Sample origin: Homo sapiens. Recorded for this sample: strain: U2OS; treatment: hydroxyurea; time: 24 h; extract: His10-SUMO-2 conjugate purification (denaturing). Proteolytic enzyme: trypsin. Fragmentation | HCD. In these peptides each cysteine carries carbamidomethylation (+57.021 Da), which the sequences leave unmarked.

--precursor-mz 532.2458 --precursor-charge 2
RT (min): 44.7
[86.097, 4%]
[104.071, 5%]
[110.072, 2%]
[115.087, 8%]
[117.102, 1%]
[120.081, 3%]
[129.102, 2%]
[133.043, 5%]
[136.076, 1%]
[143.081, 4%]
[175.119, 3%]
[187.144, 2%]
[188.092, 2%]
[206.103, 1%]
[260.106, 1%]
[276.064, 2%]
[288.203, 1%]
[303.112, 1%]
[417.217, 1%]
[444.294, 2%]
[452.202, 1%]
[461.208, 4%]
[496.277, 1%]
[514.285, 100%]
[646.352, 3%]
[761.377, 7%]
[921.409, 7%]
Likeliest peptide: (carb)-VCDDSGVIR - 99%
PTMs: carbamylation on the N-terminus
Molecular formula: C41H70N14O17S
Mass error: +0.6 ppm
Share of listed intensity explained: 29%
Bonds covered: 6 of 8
Organism: Homo sapiens
Stretches of unproven order: D4-S5, G6-V7
Matched peaks: y1 175.119 | y2 288.203 | y4 444.294 | y6 646.352 | y7 761.377 | y8 921.409 | y8++ 461.208 | b1 143.081 | b2 303.112 | y8-H2O++ 452.202 | a1 115.087 | L/I immonium 86.097 | C(cam) immonium 133.043